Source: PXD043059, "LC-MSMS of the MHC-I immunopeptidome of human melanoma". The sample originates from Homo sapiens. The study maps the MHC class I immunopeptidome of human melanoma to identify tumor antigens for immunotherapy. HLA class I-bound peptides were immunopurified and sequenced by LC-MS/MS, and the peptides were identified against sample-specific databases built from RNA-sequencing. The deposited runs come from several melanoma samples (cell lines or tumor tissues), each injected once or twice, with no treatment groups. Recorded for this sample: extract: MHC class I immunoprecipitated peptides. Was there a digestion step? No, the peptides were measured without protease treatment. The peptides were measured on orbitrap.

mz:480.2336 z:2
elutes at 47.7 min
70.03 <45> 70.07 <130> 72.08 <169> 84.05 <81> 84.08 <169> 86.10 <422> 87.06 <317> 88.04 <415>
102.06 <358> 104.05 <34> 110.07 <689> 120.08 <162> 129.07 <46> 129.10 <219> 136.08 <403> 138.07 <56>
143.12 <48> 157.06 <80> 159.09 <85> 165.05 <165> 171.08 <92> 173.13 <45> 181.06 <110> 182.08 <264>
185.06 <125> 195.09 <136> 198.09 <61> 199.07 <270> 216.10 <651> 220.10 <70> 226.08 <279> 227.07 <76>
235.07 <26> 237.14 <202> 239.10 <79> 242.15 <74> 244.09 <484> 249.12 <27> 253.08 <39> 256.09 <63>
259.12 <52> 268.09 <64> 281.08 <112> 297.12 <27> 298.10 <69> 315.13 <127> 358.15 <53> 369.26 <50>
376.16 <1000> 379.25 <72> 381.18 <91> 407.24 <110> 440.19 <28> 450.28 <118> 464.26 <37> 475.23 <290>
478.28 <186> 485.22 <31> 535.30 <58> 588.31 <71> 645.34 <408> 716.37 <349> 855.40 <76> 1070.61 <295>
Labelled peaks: [(182.08, "y1"), (239.10, "y2"), (376.16, "y3"), (475.23, "y4"), (588.31, "y5"), (645.34, "y6"), (716.37, "y7"), (244.09, "b2"), (315.13, "b3"), (358.15, "y3-H2O"), (226.08, "b2-H2O"), (227.07, "b2-NH3"), (297.12, "b3-H2O"), (298.10, "b3-NH3"), (87.06, "a1"), (216.10, "a2"), (129.07, "int(AG)"), (195.09, "int(HG)"), (237.14, "int(VH)"), (242.15, "int(AGL)"), (407.24, "int(GLVH)"), (72.08, "Imm-V"), (84.05, "Imm-E-H2O"), (86.10, "Imm-L/I"), (102.06, "Imm-E"), (110.07, "Imm-H"), (136.08, "Imm-Y")]
Best match: NEAGLVHGY
Match probability: 99%
Theoretical neutral mass: 958.4508 Da
Mass error: +1.9 ppm
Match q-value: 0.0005
Protein: Four-jointed box protein 1 (FJX1, Q86VR8)
Protein positions: 339-347
Species: Homo sapiens
Neutral mass: 958.453 Da
Order taken from the database: N1-E2